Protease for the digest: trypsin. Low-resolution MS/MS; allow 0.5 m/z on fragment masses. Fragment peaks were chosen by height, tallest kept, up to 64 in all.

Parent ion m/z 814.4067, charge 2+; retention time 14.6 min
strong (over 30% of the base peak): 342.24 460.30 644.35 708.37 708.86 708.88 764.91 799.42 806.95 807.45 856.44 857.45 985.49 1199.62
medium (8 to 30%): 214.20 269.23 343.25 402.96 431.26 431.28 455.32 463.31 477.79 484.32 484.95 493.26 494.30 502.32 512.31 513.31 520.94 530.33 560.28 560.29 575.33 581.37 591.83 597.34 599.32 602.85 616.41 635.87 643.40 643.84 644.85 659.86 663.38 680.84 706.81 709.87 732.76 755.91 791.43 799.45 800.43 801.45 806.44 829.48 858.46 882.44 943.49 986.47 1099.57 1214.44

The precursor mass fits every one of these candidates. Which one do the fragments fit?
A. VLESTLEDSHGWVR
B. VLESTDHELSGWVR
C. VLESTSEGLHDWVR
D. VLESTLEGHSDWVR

D, peptide VLESTLEGHSDWVR. Matched b and y fragment ions: 11 for A, 9 for B, 9 for C and 14 for D.

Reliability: 0.99
Peak identities: 342.24 [b3] | 460.30 [y3] | 493.26 [y8 2+] | 502.32 [a5] | 512.31 [b5-H2O] | 530.33 [b5] | 575.33 [y4] | 643.40 [b6] | 643.84 [y11 2+] | 708.37 [y12 2+] | 764.91 [y13 2+] | 799.42 [y6] | 801.45 [a8] | 829.48 [b8] | 856.44 [y7] | 985.49 [y8] | 986.47 [y8 iso1] | 1199.62 [y10]